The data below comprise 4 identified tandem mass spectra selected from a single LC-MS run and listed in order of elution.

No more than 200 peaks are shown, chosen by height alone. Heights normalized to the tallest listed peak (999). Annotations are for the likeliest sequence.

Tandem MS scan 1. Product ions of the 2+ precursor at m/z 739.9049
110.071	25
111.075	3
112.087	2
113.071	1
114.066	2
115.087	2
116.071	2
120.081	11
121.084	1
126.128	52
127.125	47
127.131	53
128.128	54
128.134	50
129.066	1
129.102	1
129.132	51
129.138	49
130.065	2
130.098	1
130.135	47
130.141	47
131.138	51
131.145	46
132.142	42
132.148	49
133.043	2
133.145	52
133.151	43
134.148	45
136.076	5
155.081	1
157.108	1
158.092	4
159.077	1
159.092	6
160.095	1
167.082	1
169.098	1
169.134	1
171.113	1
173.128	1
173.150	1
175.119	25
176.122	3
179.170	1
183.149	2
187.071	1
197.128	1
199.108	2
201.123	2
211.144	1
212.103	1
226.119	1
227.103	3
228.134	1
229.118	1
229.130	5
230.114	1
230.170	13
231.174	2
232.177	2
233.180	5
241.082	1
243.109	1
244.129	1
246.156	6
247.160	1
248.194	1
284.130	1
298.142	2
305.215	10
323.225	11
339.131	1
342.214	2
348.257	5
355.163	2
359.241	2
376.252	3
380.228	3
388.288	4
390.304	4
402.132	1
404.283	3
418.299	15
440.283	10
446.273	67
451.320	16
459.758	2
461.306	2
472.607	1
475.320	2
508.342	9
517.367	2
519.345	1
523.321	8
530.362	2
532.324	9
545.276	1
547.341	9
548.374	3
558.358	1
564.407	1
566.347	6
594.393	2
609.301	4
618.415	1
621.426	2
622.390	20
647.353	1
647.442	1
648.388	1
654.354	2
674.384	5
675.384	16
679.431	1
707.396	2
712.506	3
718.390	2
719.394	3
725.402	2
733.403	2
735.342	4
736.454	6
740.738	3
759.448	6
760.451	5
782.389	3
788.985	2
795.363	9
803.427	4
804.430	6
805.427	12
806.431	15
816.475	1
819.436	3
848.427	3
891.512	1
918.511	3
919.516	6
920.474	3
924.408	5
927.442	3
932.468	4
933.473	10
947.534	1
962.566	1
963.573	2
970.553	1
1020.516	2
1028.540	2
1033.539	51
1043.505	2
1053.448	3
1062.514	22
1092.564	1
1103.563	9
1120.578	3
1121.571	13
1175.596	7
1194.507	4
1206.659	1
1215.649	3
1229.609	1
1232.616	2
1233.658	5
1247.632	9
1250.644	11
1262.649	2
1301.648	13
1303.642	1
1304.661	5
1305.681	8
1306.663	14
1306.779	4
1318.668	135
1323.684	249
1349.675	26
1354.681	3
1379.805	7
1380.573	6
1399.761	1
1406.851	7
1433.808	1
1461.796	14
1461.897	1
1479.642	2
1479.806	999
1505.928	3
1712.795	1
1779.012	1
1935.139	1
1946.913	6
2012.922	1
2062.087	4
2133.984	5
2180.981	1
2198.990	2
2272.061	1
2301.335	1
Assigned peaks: 112.087 = immonium R-NH3 | 126.128 = reporter ion | 127.125 = reporter ion | 127.131 = reporter ion | 128.128 = reporter ion | 128.134 = reporter ion | 129.132 = reporter ion | 129.138 = reporter ion | 130.135 = reporter ion | 130.141 = reporter ion | 131.138 = reporter ion | 131.145 = reporter ion | 132.142 = reporter ion | 132.148 = reporter ion | 133.145 = reporter ion | 133.151 = reporter ion | 134.148 = reporter ion | 157.108 = y1-H2O | 158.092 = y1-NH3 | 175.119 = y1 | 176.122 = y1 M+1 | 229.130 = y2-NH3 | 246.156 = y2 | 247.160 = y2 M+1 | 305.215 = cleaved tag | 342.214 = y3-NH3 | 359.241 = y3 | 390.304 = a1 | 418.299 = b1 | 446.273 = y4 | 519.345 = a2 | 547.341 = b2 | 648.388 = a3 | 674.384 = y6 | 803.427 = y7 | 805.427 = b4 | 918.511 = b5 | 932.468 = y8 | 1033.539 = b6 | 1043.505 = y9-H2O | 1120.578 = b7 | 1215.649 = b8-H2O | 1233.658 = b8
Proposed sequence: [TMTpro]-LEEEIDSLAR - good, 90%

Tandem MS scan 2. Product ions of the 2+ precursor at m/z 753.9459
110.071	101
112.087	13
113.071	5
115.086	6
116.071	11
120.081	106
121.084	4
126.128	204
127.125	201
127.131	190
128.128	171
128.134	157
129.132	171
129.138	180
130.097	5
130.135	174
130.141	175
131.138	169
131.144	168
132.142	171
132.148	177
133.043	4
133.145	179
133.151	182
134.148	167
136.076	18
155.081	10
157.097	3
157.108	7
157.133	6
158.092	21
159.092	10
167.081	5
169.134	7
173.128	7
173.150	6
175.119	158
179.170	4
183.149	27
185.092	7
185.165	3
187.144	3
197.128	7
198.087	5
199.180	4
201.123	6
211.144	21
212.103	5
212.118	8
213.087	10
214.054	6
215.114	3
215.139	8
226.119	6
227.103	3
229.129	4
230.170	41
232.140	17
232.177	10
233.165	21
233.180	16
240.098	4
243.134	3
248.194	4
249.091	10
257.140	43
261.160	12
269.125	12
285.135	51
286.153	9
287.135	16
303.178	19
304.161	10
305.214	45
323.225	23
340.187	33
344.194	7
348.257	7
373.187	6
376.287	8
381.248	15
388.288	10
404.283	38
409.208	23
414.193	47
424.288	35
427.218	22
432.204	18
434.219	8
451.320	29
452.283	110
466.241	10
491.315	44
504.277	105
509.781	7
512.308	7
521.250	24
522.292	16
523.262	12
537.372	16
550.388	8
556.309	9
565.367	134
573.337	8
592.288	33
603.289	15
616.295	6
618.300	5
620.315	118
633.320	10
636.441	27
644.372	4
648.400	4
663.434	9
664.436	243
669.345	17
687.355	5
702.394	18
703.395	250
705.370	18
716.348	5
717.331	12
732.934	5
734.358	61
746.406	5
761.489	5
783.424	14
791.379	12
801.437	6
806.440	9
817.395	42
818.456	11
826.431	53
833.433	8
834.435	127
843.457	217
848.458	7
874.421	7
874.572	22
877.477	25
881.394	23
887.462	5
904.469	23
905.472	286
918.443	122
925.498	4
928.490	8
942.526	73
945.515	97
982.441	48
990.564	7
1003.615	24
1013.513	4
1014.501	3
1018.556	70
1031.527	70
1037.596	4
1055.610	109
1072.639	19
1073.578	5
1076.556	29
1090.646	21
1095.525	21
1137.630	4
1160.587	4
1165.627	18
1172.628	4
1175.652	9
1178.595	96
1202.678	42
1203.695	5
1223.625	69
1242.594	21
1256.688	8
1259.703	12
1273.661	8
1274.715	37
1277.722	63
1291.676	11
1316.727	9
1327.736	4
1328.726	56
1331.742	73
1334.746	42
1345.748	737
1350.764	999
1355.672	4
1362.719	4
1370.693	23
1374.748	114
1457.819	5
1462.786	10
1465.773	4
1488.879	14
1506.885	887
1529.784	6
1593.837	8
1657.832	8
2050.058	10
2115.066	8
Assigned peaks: 112.087 = immonium R-NH3 | 120.081 = immonium F | 121.084 = immonium F M+1 | 126.128 = reporter ion | 127.125 = reporter ion | 127.131 = reporter ion | 128.128 = reporter ion | 128.134 = reporter ion | 129.132 = reporter ion | 129.138 = reporter ion | 130.135 = reporter ion | 130.141 = reporter ion | 131.138 = reporter ion | 131.144 = reporter ion | 132.142 = reporter ion | 132.148 = reporter ion | 133.145 = reporter ion | 133.151 = reporter ion | 134.148 = reporter ion | 157.108 = y1-H2O | 158.092 = y1-NH3 | 175.119 = y1 | 286.153 = y2-H2O | 287.135 = y2-NH3 | 304.161 = y2 | 305.214 = cleaved tag | 340.187 = internal-PIE | 424.288 = a1 | 427.218 = internal-PIES | 452.283 = b1 | 504.277 = y4 | 537.372 = a2 | 565.367 = b2 | 616.295 = y5-NH3 | 633.320 = y5 | 636.441 = a3 | 664.436 = b3 | 669.345 = internal-PIESIE | 746.406 = y6 | 761.489 = b4 | 826.431 = y7-NH3 | 843.457 = y7 | 874.572 = b5 | 925.498 = y8-NH3 | 942.526 = y8 | 1003.615 = b6 | 1037.596 = y9-H2O | 1055.610 = y9 | 1072.639 = b7-H2O | 1090.646 = b7 | 1506.885 = precursor
Proposed sequence: [TMTpro]-FLVPIESIER - firm, 99%
Likely co-fragmented peptide: [TMTpro]-VSPDMAIFITM[Oxidation]NPGYAGR [z=3] - 232.140 = y2 | 303.178 = y3 | 466.241 = y4 | 491.315 = b2 | 523.262 = y5 | 620.315 = y6 | 703.395 = b4 | 734.358 = y7 | 834.435 = b5 | 881.394 = y8 | 905.472 = b6 | 982.441 = y9 | 1018.556 = b7 | 1095.525 = y10 | 1165.627 = b8 | 1242.594 = y11 | 1355.672 = y12

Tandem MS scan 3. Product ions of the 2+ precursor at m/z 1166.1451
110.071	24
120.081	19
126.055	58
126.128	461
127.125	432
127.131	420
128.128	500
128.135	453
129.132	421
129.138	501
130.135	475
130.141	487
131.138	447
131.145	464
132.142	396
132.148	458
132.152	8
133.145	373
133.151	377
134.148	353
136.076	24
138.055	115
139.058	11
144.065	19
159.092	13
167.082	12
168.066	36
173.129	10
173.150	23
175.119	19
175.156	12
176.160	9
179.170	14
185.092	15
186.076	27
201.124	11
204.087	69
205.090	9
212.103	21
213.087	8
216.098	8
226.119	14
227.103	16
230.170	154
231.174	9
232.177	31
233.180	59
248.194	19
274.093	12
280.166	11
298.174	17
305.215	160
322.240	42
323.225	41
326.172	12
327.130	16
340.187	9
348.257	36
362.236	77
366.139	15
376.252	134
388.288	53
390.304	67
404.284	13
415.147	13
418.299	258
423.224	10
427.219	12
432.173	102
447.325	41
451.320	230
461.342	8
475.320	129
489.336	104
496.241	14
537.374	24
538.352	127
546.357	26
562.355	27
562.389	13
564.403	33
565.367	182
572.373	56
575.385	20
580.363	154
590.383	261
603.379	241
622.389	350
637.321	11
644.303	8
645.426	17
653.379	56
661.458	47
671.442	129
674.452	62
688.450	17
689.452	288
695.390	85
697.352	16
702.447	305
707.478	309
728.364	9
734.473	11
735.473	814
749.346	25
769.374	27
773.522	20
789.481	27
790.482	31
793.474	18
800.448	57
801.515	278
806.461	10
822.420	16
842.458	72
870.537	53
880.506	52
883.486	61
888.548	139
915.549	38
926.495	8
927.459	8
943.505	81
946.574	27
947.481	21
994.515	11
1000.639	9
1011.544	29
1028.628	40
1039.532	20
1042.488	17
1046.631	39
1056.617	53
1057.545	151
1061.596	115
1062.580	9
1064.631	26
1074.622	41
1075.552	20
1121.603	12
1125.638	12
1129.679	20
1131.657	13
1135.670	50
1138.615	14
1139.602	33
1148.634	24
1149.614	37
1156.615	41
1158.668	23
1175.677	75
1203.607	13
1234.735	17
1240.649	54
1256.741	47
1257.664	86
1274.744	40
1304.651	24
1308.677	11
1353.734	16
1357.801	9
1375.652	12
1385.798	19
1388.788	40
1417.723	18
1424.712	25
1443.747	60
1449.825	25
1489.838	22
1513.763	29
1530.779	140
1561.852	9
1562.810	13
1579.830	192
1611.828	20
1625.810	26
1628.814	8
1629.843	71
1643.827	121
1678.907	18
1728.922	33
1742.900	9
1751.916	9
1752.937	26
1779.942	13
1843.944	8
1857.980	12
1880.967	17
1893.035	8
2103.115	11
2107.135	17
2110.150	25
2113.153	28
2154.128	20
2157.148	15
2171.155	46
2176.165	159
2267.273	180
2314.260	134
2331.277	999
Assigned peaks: 120.081 = immonium F | 126.128 = reporter ion | 127.125 = reporter ion | 127.131 = reporter ion | 128.128 = reporter ion | 128.135 = reporter ion | 129.132 = reporter ion | 129.138 = reporter ion | 130.135 = reporter ion | 130.141 = reporter ion | 131.138 = reporter ion | 131.145 = reporter ion | 132.142 = reporter ion | 132.148 = reporter ion | 132.152 = reporter ion | 133.145 = reporter ion | 133.151 = reporter ion | 134.148 = reporter ion | 159.092 = immonium W | 305.215 = cleaved tag | 362.236 = b1 | 447.325 = a2 | 451.320 = y1 | 475.320 = b2 | 562.355 = y2-H2O | 575.385 = a3 | 580.363 = y2 | 603.379 = b3 | 674.452 = a4 | 695.390 = y3 | 702.447 = b4 | 773.522 = a5 | 801.515 = b5 | 842.458 = y4 | 870.537 = b6-H2O | 888.548 = b6 | 943.505 = y5 | 1039.532 = y6-H2O | 1046.631 = a7 | 1056.617 = b7-H2O | 1057.545 = y6 | 1074.622 = b7 | 1138.615 = y7-H2O | 1156.615 = y7 | 1175.677 = b8 | 1240.649 = y8-NH3 | 1256.741 = b9-H2O | 1257.664 = y8 | 1274.744 = b9 | 1388.788 = b10 | 1443.747 = y9 | 1489.838 = b11 | 1513.763 = y10-NH3 | 1530.779 = y10 | 1611.828 = y11-H2O | 1629.843 = y11 | 1728.922 = y12 | 1751.916 = b13 | 1880.967 = b14 | 2331.277 = precursor
Proposed sequence: [TMTpro]-GIQVVSWTVNTFDEK[TMTpro] - firm, 99%

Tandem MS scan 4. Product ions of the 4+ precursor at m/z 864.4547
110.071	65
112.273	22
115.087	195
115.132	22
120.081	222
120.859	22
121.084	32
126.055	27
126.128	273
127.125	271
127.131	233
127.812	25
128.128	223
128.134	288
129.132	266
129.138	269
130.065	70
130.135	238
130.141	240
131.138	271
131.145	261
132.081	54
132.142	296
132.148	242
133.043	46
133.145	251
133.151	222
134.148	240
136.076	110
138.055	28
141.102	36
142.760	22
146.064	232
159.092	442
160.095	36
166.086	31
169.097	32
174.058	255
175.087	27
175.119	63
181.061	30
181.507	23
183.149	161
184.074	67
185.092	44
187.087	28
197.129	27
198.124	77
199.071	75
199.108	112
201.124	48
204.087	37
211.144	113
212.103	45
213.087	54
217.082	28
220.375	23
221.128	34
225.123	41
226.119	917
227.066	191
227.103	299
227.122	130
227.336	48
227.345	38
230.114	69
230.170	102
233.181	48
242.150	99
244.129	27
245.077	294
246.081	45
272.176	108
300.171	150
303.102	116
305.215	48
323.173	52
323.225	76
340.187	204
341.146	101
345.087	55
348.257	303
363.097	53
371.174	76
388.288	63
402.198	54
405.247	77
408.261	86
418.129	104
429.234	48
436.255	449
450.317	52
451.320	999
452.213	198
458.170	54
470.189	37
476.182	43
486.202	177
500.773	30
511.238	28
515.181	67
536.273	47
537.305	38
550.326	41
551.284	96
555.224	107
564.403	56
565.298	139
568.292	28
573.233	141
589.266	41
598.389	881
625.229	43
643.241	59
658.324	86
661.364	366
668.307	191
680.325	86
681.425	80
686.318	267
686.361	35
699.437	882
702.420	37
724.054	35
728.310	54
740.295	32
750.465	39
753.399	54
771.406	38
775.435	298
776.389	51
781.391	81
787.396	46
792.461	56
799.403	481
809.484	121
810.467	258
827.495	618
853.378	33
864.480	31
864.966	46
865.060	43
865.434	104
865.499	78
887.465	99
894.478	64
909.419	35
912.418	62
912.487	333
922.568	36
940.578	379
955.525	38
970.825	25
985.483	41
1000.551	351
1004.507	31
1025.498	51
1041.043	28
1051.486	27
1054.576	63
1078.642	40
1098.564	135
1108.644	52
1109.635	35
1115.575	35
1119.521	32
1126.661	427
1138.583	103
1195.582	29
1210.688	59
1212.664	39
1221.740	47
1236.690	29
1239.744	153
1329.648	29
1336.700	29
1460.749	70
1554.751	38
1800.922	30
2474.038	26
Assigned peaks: 120.081 = immonium F | 121.084 = immonium F M+1 | 126.128 = reporter ion | 127.125 = reporter ion | 127.131 = reporter ion | 128.128 = reporter ion | 128.134 = reporter ion | 129.132 = reporter ion | 129.138 = reporter ion | 130.135 = reporter ion | 130.141 = reporter ion | 131.138 = reporter ion | 131.145 = reporter ion | 132.142 = reporter ion | 132.148 = reporter ion | 133.043 = immonium C(cam) | 133.145 = reporter ion | 133.151 = reporter ion | 134.148 = reporter ion | 146.064 = a1 | 159.092 = immonium W | 160.095 = immonium W M+1 | 174.058 = b1 | 303.102 = b2 | 305.215 = cleaved tag | 323.173 = internal-PQP | 340.187 = internal-PEL | 341.146 = internal-DPQ | 345.087 = internal-C[Carbamidomethyl]DS-H2O | 363.097 = internal-C[Carbamidomethyl]DS | 371.174 = internal-PLC[Carbamidomethyl] | 405.247 = y4-H2O(2+) | 418.129 = b3 | 429.234 = internal-DSLI | 436.255 = internal-PQPL | 451.320 = y1 | 452.213 = internal-PQPE | 470.189 = internal-EDPQ | 476.182 = internal-LC[Carbamidomethyl]DS | 486.202 = internal-PLC[Carbamidomethyl]D | 515.181 = b4 | 550.326 = internal-PELPL | 565.298 = internal-PQPEL | 573.233 = internal-PLC[Carbamidomethyl]DS | 598.389 = y2 | 625.229 = b5-H2O | 643.241 = b5 | 661.364 = internal-PQPLPQ | 681.425 = y3-H2O | 686.318 = internal-PLC[Carbamidomethyl]DSL | 699.437 = y3 | 740.295 = b6 | 809.484 = y4-H2O | 810.467 = y4-NH3 | 827.495 = y4 | 853.378 = b7 | 922.568 = y5-H2O | 940.578 = y5 | 1108.644 = y6-H2O | 1126.661 = y6 | 1221.740 = y7-H2O | 1239.744 = y7
Proposed sequence: [Acetyl]-MEDPQPLPQPELPLC[Carbamidomethyl]DSLIIWLQTFK[TMTpro] - good, 90%

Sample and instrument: The sample material stems from Rattus norvegicus. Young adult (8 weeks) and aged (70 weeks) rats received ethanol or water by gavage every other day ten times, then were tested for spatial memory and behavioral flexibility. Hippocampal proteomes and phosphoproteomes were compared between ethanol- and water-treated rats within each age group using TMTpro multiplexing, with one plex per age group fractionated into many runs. Sample details: material: hippocampus; time: young adult (8 weeks old at start); tmt mix: ethanol gavage and water gavage rats; fraction: 10. Proteins were digested with trypsin. Spectrometer: Q Exactive HF.